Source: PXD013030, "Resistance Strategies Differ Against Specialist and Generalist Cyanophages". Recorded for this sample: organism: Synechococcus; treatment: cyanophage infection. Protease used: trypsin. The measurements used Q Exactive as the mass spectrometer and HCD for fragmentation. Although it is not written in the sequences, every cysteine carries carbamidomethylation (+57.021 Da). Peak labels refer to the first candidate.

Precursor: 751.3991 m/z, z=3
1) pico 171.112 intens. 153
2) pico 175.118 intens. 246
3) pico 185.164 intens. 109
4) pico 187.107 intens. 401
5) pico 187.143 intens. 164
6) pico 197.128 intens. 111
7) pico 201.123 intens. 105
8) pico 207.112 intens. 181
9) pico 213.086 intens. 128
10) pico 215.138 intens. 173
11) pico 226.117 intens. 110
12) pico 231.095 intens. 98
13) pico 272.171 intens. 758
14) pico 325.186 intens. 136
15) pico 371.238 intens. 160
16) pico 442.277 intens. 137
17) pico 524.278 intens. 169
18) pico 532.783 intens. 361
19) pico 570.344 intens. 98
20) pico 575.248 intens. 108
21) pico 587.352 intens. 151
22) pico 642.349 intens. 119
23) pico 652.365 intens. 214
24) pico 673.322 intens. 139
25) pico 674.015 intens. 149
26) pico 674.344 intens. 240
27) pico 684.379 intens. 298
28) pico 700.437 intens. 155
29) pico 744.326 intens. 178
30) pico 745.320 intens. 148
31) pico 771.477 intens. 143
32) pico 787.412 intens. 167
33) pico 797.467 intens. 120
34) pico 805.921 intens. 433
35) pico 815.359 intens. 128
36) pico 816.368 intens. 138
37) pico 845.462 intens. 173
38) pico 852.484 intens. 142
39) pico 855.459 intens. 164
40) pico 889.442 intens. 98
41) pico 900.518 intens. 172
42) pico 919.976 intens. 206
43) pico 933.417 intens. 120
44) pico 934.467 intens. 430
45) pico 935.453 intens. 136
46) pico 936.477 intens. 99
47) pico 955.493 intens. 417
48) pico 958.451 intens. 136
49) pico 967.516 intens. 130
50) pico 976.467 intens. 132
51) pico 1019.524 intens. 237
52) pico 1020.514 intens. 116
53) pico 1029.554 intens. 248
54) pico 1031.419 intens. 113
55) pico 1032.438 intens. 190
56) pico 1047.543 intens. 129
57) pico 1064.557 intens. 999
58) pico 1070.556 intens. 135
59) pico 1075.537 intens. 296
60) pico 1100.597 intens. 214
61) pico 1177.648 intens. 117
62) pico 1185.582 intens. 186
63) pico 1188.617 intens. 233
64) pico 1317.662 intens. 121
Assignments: no ion series assigned
What it could be: no reliable match